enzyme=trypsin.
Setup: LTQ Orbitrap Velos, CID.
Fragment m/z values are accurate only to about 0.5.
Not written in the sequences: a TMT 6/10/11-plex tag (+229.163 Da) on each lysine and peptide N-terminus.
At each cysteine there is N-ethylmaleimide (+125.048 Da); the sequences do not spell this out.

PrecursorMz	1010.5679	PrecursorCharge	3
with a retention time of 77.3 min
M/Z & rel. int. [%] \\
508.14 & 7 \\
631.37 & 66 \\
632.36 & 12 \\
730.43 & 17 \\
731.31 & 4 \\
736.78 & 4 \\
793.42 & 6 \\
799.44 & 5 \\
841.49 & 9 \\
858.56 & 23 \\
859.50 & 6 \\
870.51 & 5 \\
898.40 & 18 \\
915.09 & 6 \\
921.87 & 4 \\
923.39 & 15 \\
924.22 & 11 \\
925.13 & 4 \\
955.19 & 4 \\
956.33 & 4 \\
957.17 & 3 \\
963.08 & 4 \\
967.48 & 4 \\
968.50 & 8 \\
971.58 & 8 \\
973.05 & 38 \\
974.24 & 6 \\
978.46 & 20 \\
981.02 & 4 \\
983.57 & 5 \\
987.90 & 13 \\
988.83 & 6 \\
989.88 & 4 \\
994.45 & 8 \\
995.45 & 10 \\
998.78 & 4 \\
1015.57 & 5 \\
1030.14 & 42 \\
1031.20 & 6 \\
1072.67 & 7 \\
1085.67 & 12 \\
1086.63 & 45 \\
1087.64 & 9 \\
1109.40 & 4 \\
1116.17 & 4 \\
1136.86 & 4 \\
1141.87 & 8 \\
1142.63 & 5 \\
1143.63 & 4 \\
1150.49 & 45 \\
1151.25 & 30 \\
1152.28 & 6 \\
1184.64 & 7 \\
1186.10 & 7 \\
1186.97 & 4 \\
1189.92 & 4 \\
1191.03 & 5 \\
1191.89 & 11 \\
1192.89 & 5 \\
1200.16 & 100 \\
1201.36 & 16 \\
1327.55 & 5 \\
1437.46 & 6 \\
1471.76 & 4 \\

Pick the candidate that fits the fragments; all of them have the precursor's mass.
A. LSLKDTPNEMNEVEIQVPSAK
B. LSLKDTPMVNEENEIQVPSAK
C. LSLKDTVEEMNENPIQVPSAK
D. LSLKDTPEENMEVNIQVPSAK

Option D. Series b and y, matched ions: 12 for A, 14 for B, 14 for C and 19 for D.

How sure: secure, 99%
What each peak is:
| m/z | ion |
|---|---|
| 631.37 | y(4) |
| 730.43 | y(5) +V |
| 858.56 | y(6) +Q |
| 971.58 | y(7) +I |
| 1085.67 | y(8) +N |
| 1184.64 | y(9) +V |
| 1015.57 | b(5) |
| 1471.76 | b(9) |
| 793.42 | b(10)++ +N |
| 923.39 | b(12)++ +ME |
| 973.05 | b(13)++ +V |
| 1030.14 | b(14)++ +N |
| 1086.63 | b(15)++ +I |
| 1150.49 | b(16)++ +Q |
| 1200.16 | b(17)++ +V |
| 841.49 | y(6)-NH3 |
| 1141.87 | b(16)-H2O++ |
| 632.36 | y(4) iso1 |
| 731.31 | y(5) iso1 |
| 859.50 | y(6) iso1 |